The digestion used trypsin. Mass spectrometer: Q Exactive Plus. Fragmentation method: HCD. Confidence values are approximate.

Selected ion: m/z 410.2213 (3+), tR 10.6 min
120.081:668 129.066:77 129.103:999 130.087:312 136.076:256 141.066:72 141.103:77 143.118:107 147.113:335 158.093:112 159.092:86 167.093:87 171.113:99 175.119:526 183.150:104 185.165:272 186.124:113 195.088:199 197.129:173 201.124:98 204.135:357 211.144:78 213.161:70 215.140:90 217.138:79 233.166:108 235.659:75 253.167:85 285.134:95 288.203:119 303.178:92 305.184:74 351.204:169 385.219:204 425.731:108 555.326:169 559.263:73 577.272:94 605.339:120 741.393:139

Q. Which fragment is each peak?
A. 120.08 (immonium F) | 129.10 (y1-H2O) | 130.09 (y1-NH3) | 147.11 (y1) | 186.12 (y2-H2O) | 204.14 (y2) | 253.17 (b2-NH3) | 351.20 (y3) | 385.22 (b3) | 555.33 (b5) | 741.39 (b7)

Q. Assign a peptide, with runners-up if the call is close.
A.
1. IRDLGEGHFGK (99%)

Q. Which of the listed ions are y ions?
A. y1, y2 and y3.